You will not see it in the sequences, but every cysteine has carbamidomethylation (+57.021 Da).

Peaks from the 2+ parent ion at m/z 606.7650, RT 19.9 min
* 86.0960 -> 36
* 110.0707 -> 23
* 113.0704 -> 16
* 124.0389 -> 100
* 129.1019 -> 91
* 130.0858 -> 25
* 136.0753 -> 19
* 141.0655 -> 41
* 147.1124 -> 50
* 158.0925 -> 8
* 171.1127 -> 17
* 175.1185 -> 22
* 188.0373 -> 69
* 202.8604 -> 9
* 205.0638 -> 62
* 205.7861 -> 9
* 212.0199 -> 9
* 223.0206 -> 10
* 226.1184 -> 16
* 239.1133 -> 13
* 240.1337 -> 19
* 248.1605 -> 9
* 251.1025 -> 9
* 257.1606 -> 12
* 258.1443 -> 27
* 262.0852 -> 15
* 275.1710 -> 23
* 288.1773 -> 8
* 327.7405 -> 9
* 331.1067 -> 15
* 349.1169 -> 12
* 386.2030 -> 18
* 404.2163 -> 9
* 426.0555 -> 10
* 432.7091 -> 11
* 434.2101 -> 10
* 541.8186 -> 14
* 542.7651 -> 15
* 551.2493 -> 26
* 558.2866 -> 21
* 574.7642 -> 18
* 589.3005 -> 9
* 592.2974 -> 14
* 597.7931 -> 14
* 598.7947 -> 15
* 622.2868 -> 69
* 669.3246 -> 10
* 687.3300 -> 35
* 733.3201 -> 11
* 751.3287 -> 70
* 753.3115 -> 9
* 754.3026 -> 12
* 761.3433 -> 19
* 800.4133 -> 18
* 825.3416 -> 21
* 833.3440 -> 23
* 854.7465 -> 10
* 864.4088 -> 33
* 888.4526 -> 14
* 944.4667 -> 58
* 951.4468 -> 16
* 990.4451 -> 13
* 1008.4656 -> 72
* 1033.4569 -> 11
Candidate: GM[+15.9949]GSLEAM[+15.9949]EQK (near certain, 99%)
Modifications: oxidation on M2 and oxidation on M8
Formula: C47H81N13O20S2
Theoretical neutral mass: 1211.5162 Da
Precursor error: -0.6 ppm
Bonds covered: 9 of 10
Protein: Inosine-5'-monophosphate dehydrogenase (guaB, A0A0S3ULB8)
Taxon: Prevotella intermedia
Observed mass: 1211.515 Da
Order taken from the database: G1-M2
Labelled peaks:
* 86.0960 -> 36 imm L/I
* 110.0707 -> 23 none
* 113.0704 -> 16 none
* 124.0389 -> 100 none
* 129.1019 -> 91 y1-H2O
* 130.0858 -> 25 y1-NH3
* 136.0753 -> 19 none
* 141.0655 -> 41 b2-CH4SO
* 147.1124 -> 50 y1
* 158.0925 -> 8 none
* 171.1127 -> 17 none
* 175.1185 -> 22 none
* 188.0373 -> 69 none
* 202.8604 -> 9 none
* 205.0638 -> 62 b2
* 205.7861 -> 9 none
* 212.0199 -> 9 none
* 223.0206 -> 10 none
* 226.1184 -> 16 none
* 239.1133 -> 13 none
* 240.1337 -> 19 none
* 248.1605 -> 9 none
* 251.1025 -> 9 none
* 257.1606 -> 12 y2-H2O
* 258.1443 -> 27 y2-NH3
* 262.0852 -> 15 b3
* 275.1710 -> 23 y2
* 288.1773 -> 8 none
* 327.7405 -> 9 none
* 331.1067 -> 15 b4-H2O
* 349.1169 -> 12 b4
* 386.2030 -> 18 y3-H2O
* 404.2163 -> 9 y3
* 426.0555 -> 10 none
* 432.7091 -> 11 y7^2
* 434.2101 -> 10 none
* 541.8186 -> 14 none
* 542.7651 -> 15 none
* 551.2493 -> 26 y4
* 558.2866 -> 21 y5-CH4SO
* 574.7642 -> 18 precursor-CH4SO^2
* 589.3005 -> 9 none
* 592.2974 -> 14 none
* 597.7931 -> 14 none
* 598.7947 -> 15 none
* 622.2868 -> 69 y5
* 669.3246 -> 10 none
* 687.3300 -> 35 y6-CH4SO
* 733.3201 -> 11 y6-H2O
* 751.3287 -> 70 y6
* 753.3115 -> 9 none
* 754.3026 -> 12 none
* 761.3433 -> 19 none
* 800.4133 -> 18 y7-CH4SO
* 825.3416 -> 21 none
* 833.3440 -> 23 none
* 854.7465 -> 10 none
* 864.4088 -> 33 y7
* 888.4526 -> 14 none
* 944.4667 -> 58 y9-CH4SO
* 951.4468 -> 16 y8
* 990.4451 -> 13 none
* 1008.4656 -> 72 y9
* 1033.4569 -> 11 none

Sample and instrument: The sample is from Prevotella intermedia ATCC 25611 = DSM 20706. Conditions of this sample: strain: ATCC 25611; medium: brain-heart infusion and tryptic soy broth with hemin, vitamin K and cysteine; time: 24 h growth. Protease used: trypsin. Acquisition instrument: Orbitrap Fusion Lumos.